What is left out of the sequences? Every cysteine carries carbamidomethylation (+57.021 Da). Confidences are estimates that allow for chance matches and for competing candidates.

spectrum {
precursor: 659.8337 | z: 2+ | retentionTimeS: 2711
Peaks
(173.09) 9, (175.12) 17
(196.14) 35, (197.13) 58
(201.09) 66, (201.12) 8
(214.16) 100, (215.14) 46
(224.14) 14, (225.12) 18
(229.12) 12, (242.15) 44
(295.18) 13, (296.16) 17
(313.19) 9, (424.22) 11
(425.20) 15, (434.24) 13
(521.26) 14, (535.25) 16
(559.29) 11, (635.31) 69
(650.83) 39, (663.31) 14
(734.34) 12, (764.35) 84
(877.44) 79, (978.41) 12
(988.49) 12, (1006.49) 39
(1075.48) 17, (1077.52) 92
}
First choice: QLAELENSTSAR
Est. probability: 0.99
Not ruled out: nothing close
Mods: none
Monoisotopic mass: 1317.6525 Da
Matched intensity: 74%
Bonds covered: 7 of 11
Neutral mass: 1317.653 Da
Fragment assignments: 175.12 is y1 +R | 434.24 is y4 +TSA | 635.31 is y6 +NS | 764.35 is y7 +E | 877.44 is y8 +L | 1006.49 is y9 +E | 1077.52 is y10 +A | 242.15 is b2 +QL | 313.19 is b3 +A | 224.14 is b2-H2O | 225.12 is b2-NH3 | 295.18 is b3-H2O | 296.16 is b3-NH3 | 424.22 is b4-H2O | 425.20 is b4-NH3 | 214.16 is a2 | 650.83 is precursor-H2O++ | 173.09 is int. AE-CO | 201.09 is int. AE
Likely interfering peptide: LDLDEAQGDSTR, 2+, precursor 660.31. Ions: 229.12 is b2 | 535.25 is y5 | 663.31 is y6 | 734.34 is y7 | 978.41 is y9

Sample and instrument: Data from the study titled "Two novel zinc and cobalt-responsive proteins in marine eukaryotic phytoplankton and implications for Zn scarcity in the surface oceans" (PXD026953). Sample details: organism: Thalassiosira pseudonana; strain: CCMP1335; material: whole cells; treatment: cobalt added (no zinc); time: log phase; medium: EDTA-buffered trace metal seawater medium. enzyme=trypsin. The mass spectrometer used for acquisition was Q Exactive.